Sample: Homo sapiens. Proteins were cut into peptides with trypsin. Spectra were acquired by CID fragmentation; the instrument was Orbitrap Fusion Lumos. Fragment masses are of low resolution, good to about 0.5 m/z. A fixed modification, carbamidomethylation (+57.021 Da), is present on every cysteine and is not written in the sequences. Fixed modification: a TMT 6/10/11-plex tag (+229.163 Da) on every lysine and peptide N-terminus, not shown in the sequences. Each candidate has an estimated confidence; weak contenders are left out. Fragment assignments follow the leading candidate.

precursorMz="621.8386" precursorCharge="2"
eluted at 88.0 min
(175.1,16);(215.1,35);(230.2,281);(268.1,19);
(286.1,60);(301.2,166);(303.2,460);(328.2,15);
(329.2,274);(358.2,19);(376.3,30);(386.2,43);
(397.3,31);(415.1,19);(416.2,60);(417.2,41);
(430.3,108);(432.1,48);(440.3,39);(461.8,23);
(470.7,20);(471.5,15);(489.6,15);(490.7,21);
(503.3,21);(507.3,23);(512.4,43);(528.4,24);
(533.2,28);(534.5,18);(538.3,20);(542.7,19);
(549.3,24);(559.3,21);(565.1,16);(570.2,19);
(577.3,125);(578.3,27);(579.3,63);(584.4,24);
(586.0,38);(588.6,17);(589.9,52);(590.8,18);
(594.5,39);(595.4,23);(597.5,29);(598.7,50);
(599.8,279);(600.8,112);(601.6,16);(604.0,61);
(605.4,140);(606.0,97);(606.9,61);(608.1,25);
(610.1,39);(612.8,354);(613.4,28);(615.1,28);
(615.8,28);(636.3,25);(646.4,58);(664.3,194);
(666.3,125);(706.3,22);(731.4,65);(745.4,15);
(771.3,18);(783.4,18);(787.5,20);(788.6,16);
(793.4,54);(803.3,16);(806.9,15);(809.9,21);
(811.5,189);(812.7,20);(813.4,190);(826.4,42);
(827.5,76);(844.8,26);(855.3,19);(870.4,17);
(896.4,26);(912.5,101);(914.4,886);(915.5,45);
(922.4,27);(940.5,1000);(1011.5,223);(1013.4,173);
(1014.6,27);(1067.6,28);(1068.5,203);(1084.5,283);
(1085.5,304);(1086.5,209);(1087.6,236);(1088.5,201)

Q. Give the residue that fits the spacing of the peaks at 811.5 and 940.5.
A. The residue mass of glutamate (E) is 129.0, which matches the gap of 129.0.

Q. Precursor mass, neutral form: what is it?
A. Subtract 1.00728 from the m/z and multiply the result by 2: 1241.663 Da.

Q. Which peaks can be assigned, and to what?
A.
- y1, 175.1
- y3, 303.2
- y4, 432.1
- y5, 579.3
- y6, 666.3
- y7, 813.4
- y8, 914.4
- b1, 329.2
- b2, 430.3
- b3, 577.3
- b4, 664.3
- b5, 811.5
- b6, 940.5
- b7, 1011.5
- b8, 1068.5
- y2-17, 215.1
- y3-17, 286.1
- y8-18, 896.4
- b3-18, 559.3
- b4-18, 646.4
- b5-18, 793.4
- b6-18, 922.4
- a1, 301.2
- a3, 549.3
- a6, 912.5
- parent-18^2, 612.8
- b3 M+1, 578.3
- b5 M+1, 812.7
- y8 M+1, 915.5

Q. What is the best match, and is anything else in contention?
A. VTFSFEAGR
Posterior probability: 99%
Lower-ranked matches: none found